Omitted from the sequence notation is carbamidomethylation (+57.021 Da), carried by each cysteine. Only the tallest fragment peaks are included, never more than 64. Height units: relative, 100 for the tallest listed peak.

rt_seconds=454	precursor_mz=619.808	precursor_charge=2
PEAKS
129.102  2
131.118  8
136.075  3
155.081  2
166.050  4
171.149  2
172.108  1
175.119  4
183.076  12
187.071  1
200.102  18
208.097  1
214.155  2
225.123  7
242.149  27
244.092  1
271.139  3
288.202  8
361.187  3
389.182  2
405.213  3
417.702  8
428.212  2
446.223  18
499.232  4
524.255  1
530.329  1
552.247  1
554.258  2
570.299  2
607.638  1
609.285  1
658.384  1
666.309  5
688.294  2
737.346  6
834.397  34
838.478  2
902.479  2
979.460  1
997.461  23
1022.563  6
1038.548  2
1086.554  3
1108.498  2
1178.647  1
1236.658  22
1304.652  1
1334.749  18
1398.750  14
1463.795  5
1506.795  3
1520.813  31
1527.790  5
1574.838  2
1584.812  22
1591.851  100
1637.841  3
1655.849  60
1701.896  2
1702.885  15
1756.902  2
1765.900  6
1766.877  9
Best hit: LQYPAGYPSDK (99%)
PTMs: none | Formula: C57H83N13O18 | Monoisotopic mass: 1237.5979 Da | Matched intensity: 27% | Cleavages seen: 6 of 10 | Observed mass: 1237.601 Da | Residues whose order the peaks leave open: L1-Q2, P8-K11
What each peak is:
- y4+, 446.22
- y5+ +Y, 609.29
- y6+ +G, 666.31
- y7+ +A, 737.35
- y8+ +P, 834.40
- y8++, 417.70
- y9+ +Y, 997.46
- y9++, 499.23
- b2+ +LQ, 242.15
- b3+ +Y, 405.21
- y1-H2O+, 129.10
- y4-H2O+, 428.21
- y10-NH3+, 1108.50
- y10-H2O++, 554.26
- b2-NH3+, 225.12
- a2+, 214.16
- internal-QYP, 389.18
- imm(Y), 136.08

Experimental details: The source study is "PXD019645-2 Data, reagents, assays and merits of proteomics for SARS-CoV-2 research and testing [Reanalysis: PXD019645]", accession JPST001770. Proteolysis was carried out with trypsin. Spectra from Orbitrap Fusion Lumos.